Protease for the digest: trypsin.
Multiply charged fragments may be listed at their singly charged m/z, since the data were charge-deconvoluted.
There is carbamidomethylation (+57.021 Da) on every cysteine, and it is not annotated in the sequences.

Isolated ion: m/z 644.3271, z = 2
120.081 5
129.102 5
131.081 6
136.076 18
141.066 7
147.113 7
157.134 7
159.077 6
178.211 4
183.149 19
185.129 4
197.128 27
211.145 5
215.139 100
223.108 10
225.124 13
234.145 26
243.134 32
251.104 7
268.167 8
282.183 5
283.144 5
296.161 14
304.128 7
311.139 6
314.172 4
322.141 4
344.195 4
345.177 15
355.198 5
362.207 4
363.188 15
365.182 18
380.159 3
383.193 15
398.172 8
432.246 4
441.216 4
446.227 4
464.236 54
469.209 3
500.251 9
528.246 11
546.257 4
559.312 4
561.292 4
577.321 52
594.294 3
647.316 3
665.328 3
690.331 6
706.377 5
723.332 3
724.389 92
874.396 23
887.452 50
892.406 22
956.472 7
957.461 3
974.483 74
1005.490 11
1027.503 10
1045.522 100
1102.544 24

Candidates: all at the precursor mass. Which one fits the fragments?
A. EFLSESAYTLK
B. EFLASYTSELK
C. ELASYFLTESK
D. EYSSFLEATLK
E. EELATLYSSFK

It's C: ELASYFLTESK.

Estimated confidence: 99%
Peaks accounted for:
147.11 y1
234.15 y2
363.19 y3
464.24 y4
577.32 y5
724.39 y6
887.45 y7
974.48 y8
1045.52 y9
243.13 b2
314.17 b3
129.10 y1-H2O
345.18 y3-H2O
446.23 y4-H2O
559.31 y5-H2O
706.38 y6-H2O
956.47 y8-H2O
957.46 y8-NH3
1027.50 y9-H2O
225.12 b2-H2O
296.16 b3-H2O
383.19 b4-H2O
546.26 b5-H2O
215.14 a2
131.08 internal AS-CO
141.07 internal AS-H2O
157.13 internal LA-CO
159.08 internal AS
185.13 internal LA
223.11 internal SY-CO
251.10 internal SY
283.14 internal YF-CO
304.13 internal ASY-H2O
311.14 internal YF
322.14 internal ASY
344.20 internal FLT-H2O
362.21 internal FLT
380.16 internal SYF-H2O
398.17 internal SYF
469.21 internal ASYF
120.08 imm F
136.08 imm Y